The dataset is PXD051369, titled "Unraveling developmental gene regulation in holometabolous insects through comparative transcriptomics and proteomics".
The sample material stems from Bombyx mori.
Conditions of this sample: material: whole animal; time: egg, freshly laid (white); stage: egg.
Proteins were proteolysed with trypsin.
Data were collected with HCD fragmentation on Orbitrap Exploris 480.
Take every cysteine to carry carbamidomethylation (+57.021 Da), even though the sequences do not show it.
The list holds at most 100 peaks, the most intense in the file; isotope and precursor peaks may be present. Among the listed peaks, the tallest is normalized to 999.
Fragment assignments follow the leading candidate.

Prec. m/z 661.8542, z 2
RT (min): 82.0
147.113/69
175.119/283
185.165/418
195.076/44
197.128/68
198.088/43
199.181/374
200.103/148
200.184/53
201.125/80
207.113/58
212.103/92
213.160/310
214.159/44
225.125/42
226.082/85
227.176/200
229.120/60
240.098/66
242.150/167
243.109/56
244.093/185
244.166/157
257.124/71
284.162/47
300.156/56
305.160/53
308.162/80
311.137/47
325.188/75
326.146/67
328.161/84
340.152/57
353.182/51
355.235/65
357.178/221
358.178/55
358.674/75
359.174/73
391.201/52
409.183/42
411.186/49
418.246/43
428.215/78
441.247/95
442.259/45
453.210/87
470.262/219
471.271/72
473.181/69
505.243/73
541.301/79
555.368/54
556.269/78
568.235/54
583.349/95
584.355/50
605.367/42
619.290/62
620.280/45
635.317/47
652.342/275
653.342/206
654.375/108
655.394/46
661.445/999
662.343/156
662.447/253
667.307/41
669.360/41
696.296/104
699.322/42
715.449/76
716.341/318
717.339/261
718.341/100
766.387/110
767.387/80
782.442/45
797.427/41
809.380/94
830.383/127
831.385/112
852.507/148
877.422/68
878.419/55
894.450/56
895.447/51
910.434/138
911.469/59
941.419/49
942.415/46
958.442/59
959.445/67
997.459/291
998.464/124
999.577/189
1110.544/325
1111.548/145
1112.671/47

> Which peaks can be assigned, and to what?
y1 175.119, a2 185.165, b2 213.160, internal LQD 357.178, internal LQD+i 358.178, y3 453.210, y4 568.235, y5 696.296, y6 809.380, y7 910.434, y8 997.459, y8+i 998.464, y9 1110.544, y9+i 1111.548

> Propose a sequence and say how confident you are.
LVLSTLQDYDR [99%]
Probable co-eluting peptide: ILQDIAQQLQNPNNM[+15.9949]PK (3+), giving y1 147.113, b2 227.176, y2 244.166, b3 355.235, y3 391.201, b4 470.262, y4 505.243, b5 583.349, y5 619.290, y6 716.341, b7 782.442, y7 830.383, y8 958.442